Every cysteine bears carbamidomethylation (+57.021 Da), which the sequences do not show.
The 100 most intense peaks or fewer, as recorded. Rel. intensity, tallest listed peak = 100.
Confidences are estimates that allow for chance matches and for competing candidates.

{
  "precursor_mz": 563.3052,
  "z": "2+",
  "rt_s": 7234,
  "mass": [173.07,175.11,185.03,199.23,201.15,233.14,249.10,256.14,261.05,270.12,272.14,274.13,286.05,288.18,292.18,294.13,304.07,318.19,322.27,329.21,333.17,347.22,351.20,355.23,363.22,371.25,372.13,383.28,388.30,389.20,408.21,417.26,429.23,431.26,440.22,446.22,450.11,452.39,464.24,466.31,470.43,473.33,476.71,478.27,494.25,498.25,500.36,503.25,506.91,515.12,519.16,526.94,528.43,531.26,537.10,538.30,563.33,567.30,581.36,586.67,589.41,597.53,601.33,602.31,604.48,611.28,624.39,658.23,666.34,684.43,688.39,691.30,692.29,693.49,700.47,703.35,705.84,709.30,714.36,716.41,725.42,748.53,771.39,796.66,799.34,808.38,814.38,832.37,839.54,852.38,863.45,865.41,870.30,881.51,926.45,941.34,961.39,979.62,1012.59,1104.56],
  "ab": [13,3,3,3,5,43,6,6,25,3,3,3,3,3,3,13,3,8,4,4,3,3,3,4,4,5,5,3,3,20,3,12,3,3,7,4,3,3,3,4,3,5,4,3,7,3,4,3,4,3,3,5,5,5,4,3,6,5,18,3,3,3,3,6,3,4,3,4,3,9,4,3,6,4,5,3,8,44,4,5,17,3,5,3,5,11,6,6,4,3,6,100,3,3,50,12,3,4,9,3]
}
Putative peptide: LFGVQSAEFK
Match probability: 99%
Modifications: none
Theoretical neutral mass: 1124.5866 Da
Precursor error: +8.2 ppm
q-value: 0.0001
Precursor neutral mass: 1124.596 Da
Order not fixed by the main ion series: F9-K10
Fragment assignments:
y2	294.13
y4	494.25
y5	581.36
y6	709.30
y7	808.38
y8	865.41
y9	1012.59
b2	261.05
b3	318.19
b4	417.26
b7	703.35
b8	832.37
y6-H2O	691.30
y6-NH3	692.29
b8-H2O	814.38
a2	233.14
a4	389.20

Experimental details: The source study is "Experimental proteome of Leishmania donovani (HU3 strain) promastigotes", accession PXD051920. This one is from Leishmania donovani. Mid-log promastigotes lysed in SDS/urea buffer; S-Trap trypsin digestion or short-run SDS-PAGE in-gel digestion with trypsin or chymotrypsin; C18 desalting; nanoLC (180 min gradient, C18) on LTQ-Orbitrap Velos Pro, top-20 DDA with dynamic exclusion. The sample: strain: HU3; material: promastigote cells; time: mid-logarithmic growth phase; medium: RPMI with 10% fetal bovine serum and hemin. The proteins underwent trypsin digestion. Analysis was carried out on LTQ Orbitrap Velos. Fragment m/z values are accurate only to about 0.5.